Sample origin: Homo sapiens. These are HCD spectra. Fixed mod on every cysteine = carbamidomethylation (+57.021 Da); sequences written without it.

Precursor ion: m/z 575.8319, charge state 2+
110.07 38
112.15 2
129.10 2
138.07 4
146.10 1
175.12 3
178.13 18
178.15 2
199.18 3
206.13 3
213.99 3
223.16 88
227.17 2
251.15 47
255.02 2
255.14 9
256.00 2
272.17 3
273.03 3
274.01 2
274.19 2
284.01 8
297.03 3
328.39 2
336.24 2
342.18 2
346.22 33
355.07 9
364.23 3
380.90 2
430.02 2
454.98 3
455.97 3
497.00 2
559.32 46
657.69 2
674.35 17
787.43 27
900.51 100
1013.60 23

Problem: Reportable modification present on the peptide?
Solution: None to report.

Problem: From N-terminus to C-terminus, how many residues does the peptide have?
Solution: It contains 10 residues.

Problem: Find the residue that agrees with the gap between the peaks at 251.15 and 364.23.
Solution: The gap equals 113.08 and corresponds to leucine or isoleucine (L/I), which has a residue mass of 113.08.

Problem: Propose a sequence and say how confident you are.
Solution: HIIIDVTSPR
Estimated probability: 0.99

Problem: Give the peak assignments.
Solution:
| m/z | ion |
|---|---|
| 175.12 | y1 |
| 272.17 | y2 |
| 559.32 | y5 |
| 674.35 | y6 |
| 787.43 | y7 |
| 900.51 | y8 |
| 1013.60 | y9 |
| 251.15 | b2 |
| 364.23 | b3 |
| 255.14 | y2-NH3 |
| 342.18 | y3-NH3 |
| 346.22 | b3-H2O |
| 223.16 | a2 |
| 336.24 | a3 |
| 199.18 | II-CO internal |
| 227.17 | II internal |
| 110.07 | imm H |